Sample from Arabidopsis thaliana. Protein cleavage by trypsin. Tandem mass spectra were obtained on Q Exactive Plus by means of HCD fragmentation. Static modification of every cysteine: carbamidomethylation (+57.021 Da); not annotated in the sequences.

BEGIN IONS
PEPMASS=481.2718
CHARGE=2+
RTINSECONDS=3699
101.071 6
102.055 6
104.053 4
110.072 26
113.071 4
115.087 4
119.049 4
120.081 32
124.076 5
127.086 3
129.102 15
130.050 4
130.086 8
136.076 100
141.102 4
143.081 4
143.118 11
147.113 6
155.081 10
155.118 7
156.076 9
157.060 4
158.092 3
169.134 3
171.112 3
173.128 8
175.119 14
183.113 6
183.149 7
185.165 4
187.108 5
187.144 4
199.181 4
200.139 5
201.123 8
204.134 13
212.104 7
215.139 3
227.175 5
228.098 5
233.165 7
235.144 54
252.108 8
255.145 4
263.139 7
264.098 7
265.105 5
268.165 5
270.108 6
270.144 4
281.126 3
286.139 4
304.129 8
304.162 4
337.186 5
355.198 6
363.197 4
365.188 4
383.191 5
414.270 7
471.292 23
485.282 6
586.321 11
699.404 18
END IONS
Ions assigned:
147.113  y1
204.134  y2
414.270  y4
471.292  y5
586.321  y6
699.404  y7
263.139  b2
129.102  y1-H2O
130.086  y1-NH3
187.108  y2-NH3
235.144  a2
127.086  int. GP-CO
143.118  int. IG-CO
155.081  int. GP
171.112  int. IG
268.165  int. GPI
270.108  int. DGP
286.139  int. IDG
383.191  int. IDGP
136.076  Y immonium
Sequence: YVIDGPIGK - 99%
PTMs: none | Monoisotopic mass: 960.5280 Da | Mass error: +1.1 ppm | Bond coverage: 6 of 8 | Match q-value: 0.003 | Observed mass: 960.529 Da | Cleavage: one end was not made by the enzyme | Residues whose order the peaks leave open: Y1-V2, P6-I7